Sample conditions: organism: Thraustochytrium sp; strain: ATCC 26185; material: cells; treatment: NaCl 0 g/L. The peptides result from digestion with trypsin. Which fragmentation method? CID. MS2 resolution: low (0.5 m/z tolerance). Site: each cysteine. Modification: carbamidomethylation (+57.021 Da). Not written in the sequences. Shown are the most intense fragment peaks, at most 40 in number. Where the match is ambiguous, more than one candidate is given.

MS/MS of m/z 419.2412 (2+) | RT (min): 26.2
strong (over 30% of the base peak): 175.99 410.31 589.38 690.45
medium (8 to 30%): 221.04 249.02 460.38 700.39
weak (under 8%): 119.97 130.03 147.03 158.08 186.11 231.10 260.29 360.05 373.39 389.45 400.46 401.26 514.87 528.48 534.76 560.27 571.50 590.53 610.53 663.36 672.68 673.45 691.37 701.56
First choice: FTESLLK
Confidence: secure
Other contenders: nothing close
Modified residues: none
Molecular formula: C39H64N8O12
Calculated mass: 836.4644 Da
Bond coverage: 4 of 6
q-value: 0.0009
Order not fixed by the main ion series: S4-L6
Fragment ions: 147.03 [y1], 460.38 [y4], 589.38 [y5], 690.45 [y6], 249.02 [b2], 231.10 [b2-H2O], 360.05 [b3-H2O], 560.27 [b5-H2O], 221.04 [a2], 410.31 [p-H2O²⁺], 590.53 [y5 13C]